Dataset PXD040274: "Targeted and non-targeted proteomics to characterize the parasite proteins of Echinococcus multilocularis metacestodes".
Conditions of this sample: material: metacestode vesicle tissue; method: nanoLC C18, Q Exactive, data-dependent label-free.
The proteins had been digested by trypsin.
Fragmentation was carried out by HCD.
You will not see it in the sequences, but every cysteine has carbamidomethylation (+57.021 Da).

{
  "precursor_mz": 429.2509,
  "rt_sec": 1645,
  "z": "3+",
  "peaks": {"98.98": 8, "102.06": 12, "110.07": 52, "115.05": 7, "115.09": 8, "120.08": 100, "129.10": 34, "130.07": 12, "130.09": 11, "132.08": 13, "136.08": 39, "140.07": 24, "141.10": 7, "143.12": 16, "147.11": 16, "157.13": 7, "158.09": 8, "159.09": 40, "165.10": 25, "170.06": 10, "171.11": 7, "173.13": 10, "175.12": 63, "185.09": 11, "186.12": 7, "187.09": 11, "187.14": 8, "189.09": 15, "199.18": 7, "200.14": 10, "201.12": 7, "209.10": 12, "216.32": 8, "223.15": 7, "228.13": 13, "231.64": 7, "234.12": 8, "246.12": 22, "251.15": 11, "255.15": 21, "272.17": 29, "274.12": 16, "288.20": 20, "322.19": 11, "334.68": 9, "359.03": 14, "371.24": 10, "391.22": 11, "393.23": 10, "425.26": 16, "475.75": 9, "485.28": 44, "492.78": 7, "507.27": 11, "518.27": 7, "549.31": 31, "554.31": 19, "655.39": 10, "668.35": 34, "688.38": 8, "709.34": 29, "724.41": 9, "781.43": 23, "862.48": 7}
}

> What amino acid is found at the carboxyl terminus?
Arginine (R)

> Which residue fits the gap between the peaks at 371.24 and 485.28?
They sit 114.04 apart, and that matches asparagine (N) (residue mass 114.04).

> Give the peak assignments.
y1	175.12
y2	272.17
y3	371.24
y3^2+	186.12
y4	485.28
y6	655.39
b5	518.27
b7	688.38
y1-NH3	158.09
y2-NH3	255.15
a2	234.12
F immonium	120.08

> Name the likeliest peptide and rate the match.
NFKGAIGINVPR
Confidence: 99%

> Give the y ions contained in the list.
y1, y2, y3, y4 and y6.

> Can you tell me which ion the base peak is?
m/z 120.08 is F immonium: the immonium ion of phenylalanine.

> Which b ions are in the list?
b5 and b7.